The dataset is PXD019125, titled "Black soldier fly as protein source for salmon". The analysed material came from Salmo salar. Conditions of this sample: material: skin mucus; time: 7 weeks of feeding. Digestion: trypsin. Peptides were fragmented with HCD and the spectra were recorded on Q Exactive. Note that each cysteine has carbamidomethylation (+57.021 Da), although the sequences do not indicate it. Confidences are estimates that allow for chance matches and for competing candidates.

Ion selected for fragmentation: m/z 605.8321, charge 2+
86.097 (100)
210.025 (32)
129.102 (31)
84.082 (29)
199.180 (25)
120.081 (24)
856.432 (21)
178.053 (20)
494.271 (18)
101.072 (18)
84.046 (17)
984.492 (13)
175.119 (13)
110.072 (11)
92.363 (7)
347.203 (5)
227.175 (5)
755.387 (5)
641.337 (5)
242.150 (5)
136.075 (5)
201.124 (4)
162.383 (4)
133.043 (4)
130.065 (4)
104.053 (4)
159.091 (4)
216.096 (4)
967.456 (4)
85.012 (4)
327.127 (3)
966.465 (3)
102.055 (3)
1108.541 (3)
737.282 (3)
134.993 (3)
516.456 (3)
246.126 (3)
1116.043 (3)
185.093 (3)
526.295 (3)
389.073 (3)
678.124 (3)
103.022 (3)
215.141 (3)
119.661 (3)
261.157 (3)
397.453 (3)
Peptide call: ILQTNFFATR - 99%
Formula: C56H87N15O15
Precursor error: -0.8 ppm
Matched intensity: 57%
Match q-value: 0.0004
Protein: carbonyl reductase (NADPH) (LOC106586631, A0A1S3PPP0)
Position in protein: 109-118
Protein's organism: Salmo salar
Precursor neutral mass: 1209.650 Da
Fragment ions: Imm-Q-17 = 84.046, Imm-L/I = 86.097, Imm-Q = 101.072, Imm-F = 120.081, y1 = 175.119, a2 = 199.180, int(TN) = 216.096, b2 = 227.175, int(LQ) = 242.150, y3 = 347.203, y4 = 494.271, y5 = 641.337, y6 = 755.387, y7 = 856.432, y8-18 = 966.465, y8-17 = 967.456, y8 = 984.492